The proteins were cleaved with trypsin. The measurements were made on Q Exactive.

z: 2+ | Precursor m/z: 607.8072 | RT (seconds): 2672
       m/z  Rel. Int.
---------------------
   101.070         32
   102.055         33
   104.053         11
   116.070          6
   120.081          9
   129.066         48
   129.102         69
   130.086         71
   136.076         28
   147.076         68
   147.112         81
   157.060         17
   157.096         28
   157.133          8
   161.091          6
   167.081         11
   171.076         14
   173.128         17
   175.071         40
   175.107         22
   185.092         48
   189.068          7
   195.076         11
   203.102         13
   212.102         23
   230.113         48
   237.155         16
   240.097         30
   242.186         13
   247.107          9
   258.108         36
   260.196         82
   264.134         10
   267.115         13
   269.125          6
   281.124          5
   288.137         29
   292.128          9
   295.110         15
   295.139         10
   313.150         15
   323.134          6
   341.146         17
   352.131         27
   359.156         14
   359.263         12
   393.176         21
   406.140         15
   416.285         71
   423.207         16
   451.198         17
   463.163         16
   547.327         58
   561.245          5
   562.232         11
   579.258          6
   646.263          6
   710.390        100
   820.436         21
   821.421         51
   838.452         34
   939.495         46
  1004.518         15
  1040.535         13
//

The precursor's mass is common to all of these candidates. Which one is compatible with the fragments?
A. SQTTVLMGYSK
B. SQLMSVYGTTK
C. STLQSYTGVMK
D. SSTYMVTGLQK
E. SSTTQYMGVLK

E; SSTTQYMGVLK. Counting the matched b and y ions gives 1 for A, 1 for B, 1 for C, 4 for D and 10 for E.

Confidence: almost certain, 99%
Peak identities:
710.390  y6
260.196  y2
147.112  y1
130.086  y1-17
416.285  y4
129.102  y1-18
147.076  a2
547.327  y5
821.421  y7-17
230.113  int. TQ
185.092  int. TT-18
939.495  y8
175.071  b2
258.108  b3-18
838.452  y7
101.070  Q immonium
288.137  int. MGV
157.096  int. GV
136.076  Y immonium
352.131  int. YMG
212.102  int. TQ-18
175.107  int. TT-28
393.176  int. TQY
451.198  int. YMGV
157.060  b2-18
295.110  int. YM
359.156  b4-18
242.186  y2-18
267.115  int. YM-28
203.102  int. TT
1040.535  y9
359.263  y3
104.053  M immonium
264.134  int. QY-28
292.128  int. QY
189.068  int. MG